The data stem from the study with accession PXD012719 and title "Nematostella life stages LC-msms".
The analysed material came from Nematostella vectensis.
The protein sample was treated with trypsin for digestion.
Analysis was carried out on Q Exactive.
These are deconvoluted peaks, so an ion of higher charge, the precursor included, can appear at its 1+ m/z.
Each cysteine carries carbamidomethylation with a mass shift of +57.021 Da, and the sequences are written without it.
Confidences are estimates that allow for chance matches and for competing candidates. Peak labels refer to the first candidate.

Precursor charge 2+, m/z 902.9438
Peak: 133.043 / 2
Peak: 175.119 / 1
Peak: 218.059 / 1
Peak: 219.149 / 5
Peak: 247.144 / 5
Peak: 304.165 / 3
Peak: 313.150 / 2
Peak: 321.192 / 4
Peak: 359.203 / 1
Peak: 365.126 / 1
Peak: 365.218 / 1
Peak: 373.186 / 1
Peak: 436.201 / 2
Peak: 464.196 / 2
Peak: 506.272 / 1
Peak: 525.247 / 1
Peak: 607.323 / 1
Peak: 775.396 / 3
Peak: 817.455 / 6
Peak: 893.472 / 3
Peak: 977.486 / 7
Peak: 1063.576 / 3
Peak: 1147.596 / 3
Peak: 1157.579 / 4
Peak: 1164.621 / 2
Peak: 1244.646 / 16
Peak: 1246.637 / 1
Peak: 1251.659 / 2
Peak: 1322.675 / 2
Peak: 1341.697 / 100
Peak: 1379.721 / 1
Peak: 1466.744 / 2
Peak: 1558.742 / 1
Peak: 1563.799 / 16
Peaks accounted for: {"175.119": "y1 +R", "359.203": "y3 +SP", "506.272": "y4 +F", "607.323": "y5 +T", "817.455": "y7 +PI", "977.486": "y8 +C", "1147.596": "y10 +GI", "1244.646": "y11 +P", "1341.697": "y12 +P", "1558.742": "y14 +GC", "247.144": "b2 +VF", "304.165": "b3 +G", "464.196": "b4 +C", "219.149": "a2", "436.201": "a4", "218.059": "internal GC", "365.126": "internal FGC", "365.218": "internal PPGI", "525.247": "internal PPGIC", "133.043": "imm C(cam)"}
Potential peptides: {"VFGCPPGICPITFSPR": "99%"}
Modified residues: only the fixed ones
Molecular formula: C82H125N21O21S2
Intensity explained: 78%
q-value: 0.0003
Protein: Alanine--glyoxylate aminotransferase (NEMVEDRAFT_v1g112567, A7SBV0)